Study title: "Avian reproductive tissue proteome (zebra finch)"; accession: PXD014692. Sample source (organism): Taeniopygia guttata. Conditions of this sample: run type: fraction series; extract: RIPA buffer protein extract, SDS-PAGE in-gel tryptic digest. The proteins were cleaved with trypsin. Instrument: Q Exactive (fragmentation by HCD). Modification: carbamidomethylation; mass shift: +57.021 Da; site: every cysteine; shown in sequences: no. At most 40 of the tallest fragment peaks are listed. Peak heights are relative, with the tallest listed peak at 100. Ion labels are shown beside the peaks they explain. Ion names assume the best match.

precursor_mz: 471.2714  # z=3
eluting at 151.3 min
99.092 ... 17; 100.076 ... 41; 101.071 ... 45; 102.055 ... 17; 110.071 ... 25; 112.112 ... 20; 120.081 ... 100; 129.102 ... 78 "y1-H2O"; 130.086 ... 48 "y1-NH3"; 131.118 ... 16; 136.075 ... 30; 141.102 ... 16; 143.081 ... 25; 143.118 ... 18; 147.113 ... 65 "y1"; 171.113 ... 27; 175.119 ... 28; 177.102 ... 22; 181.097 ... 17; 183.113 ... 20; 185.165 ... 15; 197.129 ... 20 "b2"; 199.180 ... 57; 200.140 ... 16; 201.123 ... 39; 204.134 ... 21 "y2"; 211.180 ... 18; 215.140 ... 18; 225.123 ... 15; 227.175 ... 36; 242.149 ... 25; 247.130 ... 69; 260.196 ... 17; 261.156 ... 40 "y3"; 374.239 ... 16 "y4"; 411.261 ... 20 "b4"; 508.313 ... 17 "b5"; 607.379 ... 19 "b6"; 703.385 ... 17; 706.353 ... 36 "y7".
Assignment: VPTLPVVSMNIGGK
Estimated probability: 99%
Not ruled out: nothing close
Modified residues: none; Calculated monoisotopic mass: 1410.7905 Da; From protein: Cathepsin D (CTSD, A0A674HIU5)